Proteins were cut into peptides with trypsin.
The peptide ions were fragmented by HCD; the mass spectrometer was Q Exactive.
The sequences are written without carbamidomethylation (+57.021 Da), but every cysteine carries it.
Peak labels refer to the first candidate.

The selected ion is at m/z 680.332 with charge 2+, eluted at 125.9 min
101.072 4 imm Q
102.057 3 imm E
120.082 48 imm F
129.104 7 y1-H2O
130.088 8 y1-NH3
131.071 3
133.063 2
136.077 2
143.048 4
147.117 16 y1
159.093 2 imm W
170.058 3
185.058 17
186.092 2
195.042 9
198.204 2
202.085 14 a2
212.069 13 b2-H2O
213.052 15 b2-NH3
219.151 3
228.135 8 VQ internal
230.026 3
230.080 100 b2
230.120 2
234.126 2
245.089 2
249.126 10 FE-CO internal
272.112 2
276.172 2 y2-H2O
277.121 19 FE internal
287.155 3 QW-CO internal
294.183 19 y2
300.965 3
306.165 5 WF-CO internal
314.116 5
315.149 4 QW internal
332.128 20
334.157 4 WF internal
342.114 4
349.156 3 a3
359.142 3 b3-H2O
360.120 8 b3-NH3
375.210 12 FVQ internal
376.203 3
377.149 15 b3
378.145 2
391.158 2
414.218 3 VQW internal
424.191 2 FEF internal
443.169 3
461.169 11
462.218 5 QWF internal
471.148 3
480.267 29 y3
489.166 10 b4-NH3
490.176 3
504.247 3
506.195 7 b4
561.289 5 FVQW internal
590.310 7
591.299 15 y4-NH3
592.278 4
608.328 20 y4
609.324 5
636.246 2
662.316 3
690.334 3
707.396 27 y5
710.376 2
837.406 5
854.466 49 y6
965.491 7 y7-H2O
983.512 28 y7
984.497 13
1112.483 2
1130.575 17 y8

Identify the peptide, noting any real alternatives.
DNFEFVQWFK
ID confidence: 0.99

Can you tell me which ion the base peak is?
The ion b2 gives the peak at m/z 230.080; it corresponds to the first 2 residues (DN), charge 1+.

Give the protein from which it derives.
Microtubule-associated protein RP/EB family member 1 (MAPRE1, Q15691), residues 103 to 112.